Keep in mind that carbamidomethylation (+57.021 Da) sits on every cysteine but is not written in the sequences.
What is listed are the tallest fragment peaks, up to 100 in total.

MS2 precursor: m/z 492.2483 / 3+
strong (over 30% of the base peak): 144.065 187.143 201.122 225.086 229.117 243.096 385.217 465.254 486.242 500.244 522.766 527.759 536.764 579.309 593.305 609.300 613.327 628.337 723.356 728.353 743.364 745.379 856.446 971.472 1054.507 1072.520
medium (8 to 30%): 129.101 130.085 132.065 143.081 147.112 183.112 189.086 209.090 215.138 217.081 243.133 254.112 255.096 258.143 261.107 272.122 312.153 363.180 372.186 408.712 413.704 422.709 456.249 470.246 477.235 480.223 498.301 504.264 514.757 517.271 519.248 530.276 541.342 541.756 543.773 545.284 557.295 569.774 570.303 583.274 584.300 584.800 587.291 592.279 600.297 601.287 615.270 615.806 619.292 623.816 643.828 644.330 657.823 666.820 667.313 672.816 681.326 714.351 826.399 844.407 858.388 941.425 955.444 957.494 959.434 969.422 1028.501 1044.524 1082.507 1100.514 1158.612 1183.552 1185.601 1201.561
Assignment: KEVQQETQEVEK (80%)
Observed mass: 1473.723 Da
Fragment ions: {"147.112": "y1", "504.264": "y4", "609.300": "y10^2", "258.143": "b2", "613.327": "b5", "971.472": "b8", "486.242": "b8^2", "1100.514": "b9", "600.297": "b10^2", "129.101": "y1-H2O", "130.085": "y1-NH3", "844.407": "y7-H2O", "422.709": "y7-H2O^2", "477.235": "b8-H2O^2", "1082.507": "b9-H2O", "541.756": "b9-H2O^2", "1072.520": "a9"}

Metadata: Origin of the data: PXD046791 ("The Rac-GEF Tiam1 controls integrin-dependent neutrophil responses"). The sample derives from Mus musculus. The study asks how the Rac-GEF Tiam1 controls neutrophil adhesion, migration and effector responses. Proteins binding nucleotide-free GST-Rac1-G15A were pulled down from fMLP-stimulated wild type and Tiam1 knockout mouse neutrophils and identified by mass spectrometry. Experimental condition: material: neutrophils; treatment: fMLP; bait GST-Rac1-G15A; extract: GST-Rac1-G15A pull-down, high-pH reversed-phase fractions. The proteins were cleaved with trypsin. The measurements used Orbitrap Fusion Lumos as the mass spectrometer and HCD for fragmentation.